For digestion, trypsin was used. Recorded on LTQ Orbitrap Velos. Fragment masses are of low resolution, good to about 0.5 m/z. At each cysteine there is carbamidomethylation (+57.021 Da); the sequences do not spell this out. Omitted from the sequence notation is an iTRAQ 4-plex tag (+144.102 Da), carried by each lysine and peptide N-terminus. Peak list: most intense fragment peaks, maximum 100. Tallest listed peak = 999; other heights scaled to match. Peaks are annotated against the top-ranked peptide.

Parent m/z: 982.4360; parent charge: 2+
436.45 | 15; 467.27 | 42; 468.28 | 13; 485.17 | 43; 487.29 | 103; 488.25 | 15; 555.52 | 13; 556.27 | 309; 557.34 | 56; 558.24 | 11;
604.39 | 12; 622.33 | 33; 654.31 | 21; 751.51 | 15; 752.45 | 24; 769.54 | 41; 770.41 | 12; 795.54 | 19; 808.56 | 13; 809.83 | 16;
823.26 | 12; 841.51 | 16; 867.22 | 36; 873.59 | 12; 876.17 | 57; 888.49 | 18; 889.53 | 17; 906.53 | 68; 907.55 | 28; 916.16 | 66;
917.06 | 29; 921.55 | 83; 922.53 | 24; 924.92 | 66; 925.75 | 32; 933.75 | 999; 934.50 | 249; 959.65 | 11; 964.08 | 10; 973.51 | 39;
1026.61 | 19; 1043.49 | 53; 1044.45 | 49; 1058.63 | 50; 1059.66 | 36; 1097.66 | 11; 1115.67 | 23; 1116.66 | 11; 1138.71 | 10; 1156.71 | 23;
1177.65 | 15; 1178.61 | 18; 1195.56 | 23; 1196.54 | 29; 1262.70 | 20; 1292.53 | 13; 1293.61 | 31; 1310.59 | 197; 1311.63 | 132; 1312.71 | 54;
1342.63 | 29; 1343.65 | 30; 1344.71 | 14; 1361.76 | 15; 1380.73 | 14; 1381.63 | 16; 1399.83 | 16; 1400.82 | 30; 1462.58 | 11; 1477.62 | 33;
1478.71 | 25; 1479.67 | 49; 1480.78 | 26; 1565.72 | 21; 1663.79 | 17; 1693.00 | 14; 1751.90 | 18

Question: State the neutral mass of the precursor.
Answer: 1962.857 Da, from (m/z − 1.00728) × 2.

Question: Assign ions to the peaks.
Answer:
| m/z | ion |
|---|---|
| 485.17 | y(4) |
| 622.33 | y(5) +H |
| 769.54 | y(6) +F |
| 906.53 | y(7) +H |
| 1043.49 | y(8) +H |
| 1156.71 | y(9) +L |
| 1310.59 | y(11) +PG |
| 1477.62 | y(12) +S(ph) |
| 487.29 | b(3) +RGE |
| 654.31 | b(4) +S(ph) |
| 921.55 | b(7) +PGL |
| 1058.63 | b(8) +H |
| 1342.63 | b(10) +HF |
| 1479.67 | b(11) +H |
| 467.27 | y(4)-H2O |
| 1565.72 | y(14)-H3PO4 |
| 556.27 | b(4)-H3PO4 |
| 1097.66 | b(9)-H3PO4 |
| 867.22 | b(14)-H3PO4++ |
| 933.75 | prec-H3PO4++ |
| 973.51 | prec-H2O++ |
| 468.28 | y(4)-H2O isotope |
| 488.25 | b(3) isotope |
| 557.34 | b(4)-H3PO4 isotope |
| 770.41 | y(6) isotope |
| 907.55 | y(7) isotope |
| 922.53 | b(7) isotope |
| 1059.66 | b(8) isotope |
| 1311.63 | y(11) isotope |
| 1343.65 | b(10) isotope |
| 1478.71 | y(12) isotope |
| 1480.78 | b(11) isotope |

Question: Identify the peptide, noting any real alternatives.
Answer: RGES(ph)PGLHHFHHVDD (confidence 99%)

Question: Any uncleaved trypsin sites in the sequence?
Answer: After R1; 1 in total.

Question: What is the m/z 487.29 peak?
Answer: That peak, m/z 487.29, is b(3): the first 3 residues (RGE), charge 1+.